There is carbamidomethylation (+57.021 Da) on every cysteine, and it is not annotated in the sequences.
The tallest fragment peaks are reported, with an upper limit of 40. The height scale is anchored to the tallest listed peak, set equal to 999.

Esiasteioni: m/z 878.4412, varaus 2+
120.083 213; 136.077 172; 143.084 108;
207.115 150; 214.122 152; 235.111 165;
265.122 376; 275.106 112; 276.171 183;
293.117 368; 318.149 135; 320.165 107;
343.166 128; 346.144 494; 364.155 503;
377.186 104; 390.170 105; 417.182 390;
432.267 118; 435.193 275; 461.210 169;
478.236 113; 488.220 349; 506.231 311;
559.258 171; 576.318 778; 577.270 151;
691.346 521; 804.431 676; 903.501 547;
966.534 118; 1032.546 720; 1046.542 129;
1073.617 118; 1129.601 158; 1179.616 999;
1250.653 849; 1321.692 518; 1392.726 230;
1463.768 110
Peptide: EYAAAAFEVLDGSGLSR [0.99]
Error: +11.6 ppm
Share of listed intensity explained: 89%
Backbone bonds with an ion: 11 of 16
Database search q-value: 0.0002
From protein: D-alanine--D-alanine ligase (ddl, A0AAW9JSS1)
Residues: 277-293
Protein's organism: Carnobacterium maltaromaticum
Residues the ladder does not order: E1-Y2, G12-S13, G14-R17
Identified fragments:
imm F 120.083
imm Y 136.077
AA internal 143.084
YA-CO internal 207.115
AAA internal 214.122
YA internal 235.111
a2+ 265.122
b2-H2O+ 275.106
b2+ 293.117
b3-H2O+ 346.144
b3+ 364.155
YAAA internal 377.186
b4-H2O+ 417.182
y4+ 432.267
b4+ 435.193
a5+ 478.236
b5-H2O+ 488.220
b5+ 506.231
b6-H2O+ 559.258
y6+ 576.318
b6+ 577.270
y7+ 691.346
y8+ 804.431
y9+ 903.501
y10+ 1032.546
y11+ 1179.616
y12+ 1250.653
y13+ 1321.692
y14+ 1392.726
y15+ 1463.768

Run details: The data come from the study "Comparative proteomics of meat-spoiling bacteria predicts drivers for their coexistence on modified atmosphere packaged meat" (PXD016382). The sample: material: bacterial cells; medium: meat simulation medium; time: exponential growth phase. The enzyme used for digestion was trypsin. Fragmentation was carried out by HCD, with Q Exactive HF-X as the instrument.